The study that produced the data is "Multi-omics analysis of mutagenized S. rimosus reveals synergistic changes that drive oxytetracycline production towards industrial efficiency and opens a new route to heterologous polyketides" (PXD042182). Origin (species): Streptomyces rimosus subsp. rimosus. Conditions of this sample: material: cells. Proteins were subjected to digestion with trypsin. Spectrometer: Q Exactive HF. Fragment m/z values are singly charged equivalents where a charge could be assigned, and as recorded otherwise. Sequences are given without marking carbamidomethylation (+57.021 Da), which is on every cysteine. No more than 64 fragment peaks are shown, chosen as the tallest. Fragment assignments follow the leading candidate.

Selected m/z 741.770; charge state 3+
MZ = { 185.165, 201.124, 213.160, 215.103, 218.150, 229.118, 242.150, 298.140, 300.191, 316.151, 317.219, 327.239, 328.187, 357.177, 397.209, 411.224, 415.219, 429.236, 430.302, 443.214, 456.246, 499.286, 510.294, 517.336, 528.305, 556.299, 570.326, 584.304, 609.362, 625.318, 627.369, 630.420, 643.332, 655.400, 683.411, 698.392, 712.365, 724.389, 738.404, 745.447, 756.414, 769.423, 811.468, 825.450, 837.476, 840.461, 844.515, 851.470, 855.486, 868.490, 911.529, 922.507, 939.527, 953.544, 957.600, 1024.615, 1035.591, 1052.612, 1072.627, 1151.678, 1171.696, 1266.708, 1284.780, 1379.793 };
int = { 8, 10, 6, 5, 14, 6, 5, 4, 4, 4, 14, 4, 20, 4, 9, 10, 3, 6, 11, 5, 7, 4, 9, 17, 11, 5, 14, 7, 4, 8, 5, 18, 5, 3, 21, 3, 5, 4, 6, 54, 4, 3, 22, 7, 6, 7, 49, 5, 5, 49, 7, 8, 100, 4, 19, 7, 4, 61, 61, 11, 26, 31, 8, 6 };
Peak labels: y2 +AK 218.150, y3 +V 317.219, y4 +L 430.302, y5 +S 517.336, y6 +L 630.420, y7 +D 745.447, y8 +V 844.515, y9 +L 957.600, y10 +D 1072.627, y11 +V 1171.696, y12 +L 1284.780, b3 +KVV 327.239, b5 +GD 499.286, b6 +A 570.326, b7 +L 683.411, b8 +Q 811.468, b9 +G 868.490, b10 +A 939.527, b11 +L 1052.612, b12 +V 1151.678, b13 +D 1266.708, b14 +L 1379.793, y2-17 201.124, y3-17 300.191, y10-17^2 528.305, y18-18^2 911.529, b9-17 851.470, b10-17 922.507, b11-17 1035.591, a11 1024.615, internal-LV-28 185.165, internal-LV 213.160, internal-VD 215.103, internal-DL 229.118, internal-LQ 242.150, internal-DLS-18 298.140, internal-DLS 316.151, internal-LVD 328.187, internal-GDAL 357.177, internal-VDLS 415.219, internal-DLSL 429.236, internal-DLVD 443.214
Peptide matches:
1. KVVGDALQGALVDLVDLSLVAK, 0.99
Modified residues: none; Calculated mass: 2222.2886 Da; Matched intensity: 86%; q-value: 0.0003; Source protein: DNA protection during starvation protein (dps, A0ABY3YXL0); Protein positions: 14-35; Protein's organism: Streptomyces rimosus; Neutral mass: 2222.288 Da; Stretches of unproven order: K1-V3, G4-D5, A21-K22